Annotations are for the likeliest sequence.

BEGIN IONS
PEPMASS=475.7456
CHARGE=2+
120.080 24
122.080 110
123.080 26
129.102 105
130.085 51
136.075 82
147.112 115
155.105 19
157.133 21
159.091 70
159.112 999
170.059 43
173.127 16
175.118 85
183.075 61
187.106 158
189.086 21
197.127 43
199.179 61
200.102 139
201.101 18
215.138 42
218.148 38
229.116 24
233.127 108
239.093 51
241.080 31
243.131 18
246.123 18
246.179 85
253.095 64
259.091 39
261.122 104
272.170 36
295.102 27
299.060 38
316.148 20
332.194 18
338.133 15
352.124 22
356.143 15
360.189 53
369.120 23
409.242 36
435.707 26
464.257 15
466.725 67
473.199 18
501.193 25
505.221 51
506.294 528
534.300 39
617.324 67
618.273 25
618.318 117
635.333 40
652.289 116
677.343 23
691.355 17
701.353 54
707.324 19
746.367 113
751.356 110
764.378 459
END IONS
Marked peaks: 147.11: y1; 246.18: y2; 409.24: y3; 506.29: y4; 635.33: y5; 764.38: y6; 187.11: b2; 316.15: b3; 129.10: y1-H2O; 130.09: y1-NH3; 617.32: y5-H2O; 746.37: y6-H2O; 159.11: a2; 229.12: int VE; 233.13: int PY-CO; 241.08: int EE-H2O; 259.09: int EE; 261.12: int PY; 338.13: int EEP-H2O; 356.14: int EEP; 360.19: int PYV; 136.08: immonium Y
Peptide matches:
  SVEEPYVK - secure
Mods: none
Elemental formula: C43H67N9O15
Monoisotopic mass: 949.4757 Da
Share of listed intensity explained: 63%
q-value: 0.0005
Protein's organism: Arabidopsis thaliana
Neutral mass: 949.477 Da
Residues the ladder does not order: S1-V2

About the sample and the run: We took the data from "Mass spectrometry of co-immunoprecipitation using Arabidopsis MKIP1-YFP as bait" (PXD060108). The material is from Arabidopsis thaliana. Soluble leaf proteins immunoprecipitated with anti-YFP µMACS beads; TCA precipitation, microwave trypsin digestion, optional Phoenix cleanup; nanoAcquity C18 90-min gradient, Q Exactive DDA top12 HCD; MaxQuant. Sample conditions: strain: Col-0; extract: anti-YFP co-immunoprecipitate. Proteins were cut into peptides with trypsin. Note that the instrument was Q Exactive. Fragment m/z values are singly charged equivalents where a charge could be assigned, and as recorded otherwise.